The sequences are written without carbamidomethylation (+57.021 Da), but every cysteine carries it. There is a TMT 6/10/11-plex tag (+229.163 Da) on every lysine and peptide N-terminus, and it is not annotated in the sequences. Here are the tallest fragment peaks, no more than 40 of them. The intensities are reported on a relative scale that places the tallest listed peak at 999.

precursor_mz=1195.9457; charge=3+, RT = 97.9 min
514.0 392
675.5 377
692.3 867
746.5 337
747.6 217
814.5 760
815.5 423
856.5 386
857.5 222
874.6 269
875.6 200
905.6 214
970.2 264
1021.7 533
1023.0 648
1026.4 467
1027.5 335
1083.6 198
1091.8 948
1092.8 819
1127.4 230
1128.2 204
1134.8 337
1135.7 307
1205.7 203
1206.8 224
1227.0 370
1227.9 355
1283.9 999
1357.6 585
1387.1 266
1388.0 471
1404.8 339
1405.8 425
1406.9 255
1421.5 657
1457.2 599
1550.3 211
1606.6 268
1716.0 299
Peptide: QANRDPDAGIDEAQVEQDAQALFQAGELK
Assignment confidence: 0.90
Mods: only the fixed ones | Elemental formula: C147[13C]8H247N41[15N]2O54 | Calculated monoisotopic mass: 3584.8113 Da | Precursor mass error: +1.1 ppm | Share of listed intensity explained: 40% | Backbone bonds with an ion: 12 of 28 | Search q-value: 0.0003 | Protein's organism: Homo sapiens | Peptide ends: one end was not made by the enzyme
Assignments:
ion	m/z
b18^2	1091.8
b5	814.5
y7	1021.7
b5 iso1	815.5
b7^2	514.0
y4	675.5
b21^2	1227.0
y11	1404.8
y5	746.5
y8	1134.8
y8 iso1	1135.7
y6	874.6
y24^2	1387.1
b16^2	970.2
b19^2	1127.4
b15^2	905.6
y9	1205.7

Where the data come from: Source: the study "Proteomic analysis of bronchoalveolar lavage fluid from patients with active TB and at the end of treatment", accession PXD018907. Taxonomy: Homo sapiens. Conditions of this sample: material: bronchoalveolar lavage fluid supernatant; mixed groups: active TB pretreatment and end of treatment in one TMT set; extract: albumin and IgG depleted, C18 StageTip fractionated peptides; fraction: fraction 3. The protease used was trypsin. Measured on Orbitrap Fusion Lumos (CID). Low-resolution MS/MS; allow 0.5 m/z on fragment masses.